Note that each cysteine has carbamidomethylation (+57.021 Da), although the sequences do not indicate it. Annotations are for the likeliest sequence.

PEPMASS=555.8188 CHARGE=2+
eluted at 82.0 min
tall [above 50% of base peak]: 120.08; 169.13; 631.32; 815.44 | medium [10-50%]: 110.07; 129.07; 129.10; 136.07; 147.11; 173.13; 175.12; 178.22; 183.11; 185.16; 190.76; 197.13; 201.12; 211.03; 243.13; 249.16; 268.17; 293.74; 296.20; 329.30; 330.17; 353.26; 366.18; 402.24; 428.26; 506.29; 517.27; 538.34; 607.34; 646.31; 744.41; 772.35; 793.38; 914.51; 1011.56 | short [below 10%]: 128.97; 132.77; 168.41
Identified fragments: 175.12 is y1 | 631.32 is y5 | 744.41 is y6 | 815.44 is y7 | 914.51 is y8 | 1011.56 is y9 | 506.29 is y9^2 | 197.13 is b2 | 296.20 is b3 | 169.13 is a2 | 268.17 is PVA internal | 607.34 is PVALPE internal
Best candidate: VPVALPEMVR
Conf.: 99%
PTMs: none | Theoretical neutral mass: 1109.6267 Da | Intensity explained: 48% | Measured neutral mass: 1109.623 Da

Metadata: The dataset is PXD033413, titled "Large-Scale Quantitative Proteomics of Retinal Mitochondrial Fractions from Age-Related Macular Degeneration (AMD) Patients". Organism of origin: Homo sapiens. Conditions of this sample: material: retinal pigment epithelium, organelle-enriched fraction; clinical group: no AMD (Minnesota Grading System stage 1). Digestion: trypsin. Acquired on Orbitrap Fusion Lumos.